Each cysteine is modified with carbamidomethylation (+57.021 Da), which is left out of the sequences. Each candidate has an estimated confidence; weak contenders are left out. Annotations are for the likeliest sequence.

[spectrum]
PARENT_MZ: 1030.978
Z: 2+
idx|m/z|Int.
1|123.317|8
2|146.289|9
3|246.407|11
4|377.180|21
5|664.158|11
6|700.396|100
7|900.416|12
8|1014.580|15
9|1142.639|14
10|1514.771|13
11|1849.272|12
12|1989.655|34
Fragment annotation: y3 +SDR (377.180) | y6 +PLI (700.396) | y8 +WK (1014.580) | y9 +Q (1142.639) | y12 +DQE (1514.771)
Best hit: DMNWDQEQWKPLISDR (very likely)
Modifications: none | Theoretical neutral mass: 2059.9422 Da | Intensity explained: 63% | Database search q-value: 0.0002

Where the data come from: The study's record names Spodoptera frugiperda and Trichoplusia ni. Recorded for this sample: strain: High Five; material: cells; extract: tryptic peptides, high pH reversed-phase prefractionated; method: MaxQuant Andromeda peak list, HCD FTMS. The digestion used trypsin. Charge deconvolution was applied to those fragments whose charge was readable.